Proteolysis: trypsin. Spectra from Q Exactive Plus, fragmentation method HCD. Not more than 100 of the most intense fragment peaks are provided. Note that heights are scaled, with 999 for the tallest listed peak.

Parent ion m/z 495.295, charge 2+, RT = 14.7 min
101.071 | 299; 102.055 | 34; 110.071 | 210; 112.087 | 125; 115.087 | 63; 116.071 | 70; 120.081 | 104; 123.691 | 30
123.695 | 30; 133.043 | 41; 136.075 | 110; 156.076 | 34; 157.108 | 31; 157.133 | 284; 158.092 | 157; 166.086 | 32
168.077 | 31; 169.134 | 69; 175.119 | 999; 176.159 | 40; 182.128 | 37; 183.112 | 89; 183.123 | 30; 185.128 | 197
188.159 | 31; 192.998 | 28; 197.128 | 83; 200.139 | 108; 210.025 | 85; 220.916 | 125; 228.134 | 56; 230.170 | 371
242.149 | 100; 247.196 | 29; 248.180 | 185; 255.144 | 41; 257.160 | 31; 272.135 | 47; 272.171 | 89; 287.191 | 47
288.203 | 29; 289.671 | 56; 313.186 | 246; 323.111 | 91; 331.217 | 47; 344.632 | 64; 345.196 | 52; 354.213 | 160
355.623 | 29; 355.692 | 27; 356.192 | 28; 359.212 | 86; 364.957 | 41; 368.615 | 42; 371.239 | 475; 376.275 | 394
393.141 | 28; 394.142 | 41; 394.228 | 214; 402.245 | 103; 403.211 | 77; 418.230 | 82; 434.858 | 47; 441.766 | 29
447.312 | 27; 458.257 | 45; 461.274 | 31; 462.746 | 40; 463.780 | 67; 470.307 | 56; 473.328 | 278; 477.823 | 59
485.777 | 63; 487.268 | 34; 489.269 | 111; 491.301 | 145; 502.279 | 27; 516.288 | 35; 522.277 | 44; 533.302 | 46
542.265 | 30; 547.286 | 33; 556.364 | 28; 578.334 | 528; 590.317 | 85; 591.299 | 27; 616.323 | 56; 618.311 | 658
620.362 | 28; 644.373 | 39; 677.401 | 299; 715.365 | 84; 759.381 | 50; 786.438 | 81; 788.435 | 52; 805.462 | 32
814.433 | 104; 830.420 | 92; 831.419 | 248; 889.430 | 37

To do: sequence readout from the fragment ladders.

The 2+ precursor at m/z 495.295 corresponds to a neutral mass of 988.575 Da.

Beginning at water plus a proton (19.018), read the y ions from the C-terminus:
y1 376.275: +357.257 = K(+229.16)
y2 491.301: +115.026 = D
y3 578.334: +87.033 = S
y4 677.401: +99.067 = V
y5 805.462: +128.061 = Q
The gap from the last y ion to the whole peptide (MH+) is 184.12, which corresponds to a gap, perhaps A + L/I

For the b series, read from the N-terminus and start from a proton (1.007):
b2 185.128: +184.121 = a gap, perhaps A + L/I
b3 313.186: +128.058 = Q

Result: [184.121 Da]QVSDK(tmt), incomplete where a mass is shown.

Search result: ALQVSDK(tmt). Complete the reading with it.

The gap of 184.121 is AL, calculated 184.121.
Its calculated mass is 988.576 Da, and the precursor gives 988.575.

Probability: 0.98
Labelled peaks: y3 578.334, y1 376.275, whole tag 230.170, imm. Q 101.071, y4 677.401, a2 157.133, b3 313.186, y5-H2O^2+ 394.228, b2 185.128, y2 491.301, y5-NH3 788.435, y5 805.462